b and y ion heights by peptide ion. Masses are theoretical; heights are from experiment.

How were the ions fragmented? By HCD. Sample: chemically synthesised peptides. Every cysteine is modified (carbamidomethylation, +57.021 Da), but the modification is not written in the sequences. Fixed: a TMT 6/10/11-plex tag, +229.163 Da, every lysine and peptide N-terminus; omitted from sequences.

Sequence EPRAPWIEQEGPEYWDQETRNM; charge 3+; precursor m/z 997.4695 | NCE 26
[733.385, 999] [b10++];
[778.351, 829] [y6];
[1107.029, 819] [b16++];
[604.835, 699] [b8++];
[359.213, 569] [b1];
[874.944, 519] [b13++];
[761.896, 480] [b11++];
[956.476, 390] [b14++];
[521.250, 360] [y4];
[668.864, 350] [b9++];
[1235.579, 200] [b18++];
[1049.515, 190] [b15++];
[1316.598, 190] [y21++];
[540.314, 180] [b7++];
[893.378, 180] [y7];
[734.812, 150] [y11++];
[1079.458, 150] [y8];
[763.322, 140] [y12++];
[1525.638, 130] [y12];
[1242.521, 120] [y9];
[650.293, 70] [y5];
[1171.058, 70] [b17++];
[420.202, 60] [y3];
[264.101, 50] [y2];
[306.687, 50] [b3++];
[342.206, 50] [b4++];
[810.423, 50] [b12++];
[483.772, 40] [b6++];
[1468.616, 40] [y11]

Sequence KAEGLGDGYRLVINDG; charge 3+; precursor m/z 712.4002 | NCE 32
[565.335, 999] [b7++];
[394.258, 451] [b3++];
[1006.532, 403] [y9];
[422.768, 306] [b4++];
[593.845, 242] [b8++];
[479.310, 193] [b5++];
[294.218, 177] [b1++];
[675.377, 177] [b9++];
[859.504, 161] [b12++];
[507.821, 129] [b6++];
[305.109, 113] [y3];
[1178.580, 113] [y11];
[191.066, 97] [y2];
[329.736, 97] [b2++];
[753.427, 81] [b10++];
[916.046, 81] [b13++];
[973.067, 81] [b14++];
[1348.686, 81] [y13];
[809.969, 64] [b11++];
[418.193, 48] [y4];
[587.428, 48] [b1];
[786.447, 32] [y7];
[844.529, 32] [b4];
[949.510, 32] [y8];
[1121.559, 32] [y10];
[1129.662, 32] [b7];
[1548.765, 32] [y15];
[658.465, 16] [b2]

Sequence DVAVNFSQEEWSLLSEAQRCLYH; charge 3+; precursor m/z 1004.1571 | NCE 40
[728.414, 999] [b5];
[515.303, 929] [b3];
[156.077, 859] [y1];
[614.371, 789] [b4];
[444.266, 370] [b2];
[345.197, 350] [b1];
[875.482, 340] [b6];
[1163.526, 260] [y9];
[319.140, 220] [y2];
[962.514, 200] [b7];
[1276.610, 170] [y10];
[1348.658, 150] [b10];
[947.452, 130] [y7];
[1476.726, 120] [y12];
[1219.616, 100] [b9];
[1090.573, 90] [b8];
[1076.494, 70] [y8];
[748.356, 60] [y5];
[1389.694, 60] [y11];
[592.255, 40] [y4];
[432.224, 30] [y3];
[582.267, 30] [y9++];
[1662.806, 30] [y13];
[1346.666, 20] [b21++];
[638.809, 10] [y10++];
[695.351, 10] [y11++];
[1290.124, 10] [b20++];
[1333.637, 10] [y22++];
[1534.738, 10] [b11];
[1791.848, 10] [y14]

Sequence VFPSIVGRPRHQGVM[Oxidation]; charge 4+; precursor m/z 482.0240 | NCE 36
[476.307, 999] [b2];
[329.239, 589] [b1];
[576.806, 320] [y10++];
[554.325, 300] [b13+++];
[660.392, 270] [b4];
[166.053, 220] [y1];
[676.864, 170] [y12++];
[633.348, 160] [y11++];
[527.272, 100] [y9++];
[587.348, 70] [b14+++];
[535.318, 60] [b12+++];
[725.391, 40] [y13++];
[773.476, 30] [b5];
[265.122, 20] [y2];
[492.631, 20] [b11+++];
[573.360, 20] [b3];
[840.414, 20] [y7];
[543.337, 10] [b8++]